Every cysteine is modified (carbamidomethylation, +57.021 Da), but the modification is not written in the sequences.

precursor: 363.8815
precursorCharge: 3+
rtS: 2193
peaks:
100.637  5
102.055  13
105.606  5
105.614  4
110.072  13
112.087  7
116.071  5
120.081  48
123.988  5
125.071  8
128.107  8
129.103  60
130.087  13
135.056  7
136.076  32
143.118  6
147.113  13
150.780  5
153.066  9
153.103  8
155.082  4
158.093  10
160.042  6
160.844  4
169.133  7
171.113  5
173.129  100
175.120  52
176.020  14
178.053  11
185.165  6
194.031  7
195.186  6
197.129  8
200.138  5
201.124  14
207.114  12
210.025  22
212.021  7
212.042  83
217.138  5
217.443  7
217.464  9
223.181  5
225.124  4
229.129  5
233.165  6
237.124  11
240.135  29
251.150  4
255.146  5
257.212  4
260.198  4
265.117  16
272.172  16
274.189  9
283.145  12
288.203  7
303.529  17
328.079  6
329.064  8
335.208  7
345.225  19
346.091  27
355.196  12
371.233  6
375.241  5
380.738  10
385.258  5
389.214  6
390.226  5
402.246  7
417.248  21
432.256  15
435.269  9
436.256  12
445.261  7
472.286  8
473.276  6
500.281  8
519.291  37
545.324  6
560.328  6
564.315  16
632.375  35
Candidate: SLEKLSSGLR
Chance of being right: 0.99
Modifications: none | Elemental formula: C46H84N14O16 | Precursor error: +3.4 ppm | Share of listed intensity explained: 30% | Bond coverage: 8 of 9 | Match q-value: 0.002 | Protein: Flagellin (KB449_35815, A0ABT6TU15) | Residues whose order the peaks leave open: S1-L2
Annotated peaks:
a2: 173.129
y1: 175.120
y5: 519.291
y6: 632.375
y3: 345.225
y4: 432.256
b2: 201.124
E immonium: 102.055
y8-H2O²⁺: 436.256
y7²⁺: 380.738
y1-NH3: 158.093
R-NH3 immonium: 112.087
y8²⁺: 445.261
y2: 288.203

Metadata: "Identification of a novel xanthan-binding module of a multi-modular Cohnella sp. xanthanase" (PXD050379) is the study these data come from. Sample: Cohnella sp. The proteins underwent trypsin digestion. Acquisition details: instrument Q Exactive HF, fragmentation HCD.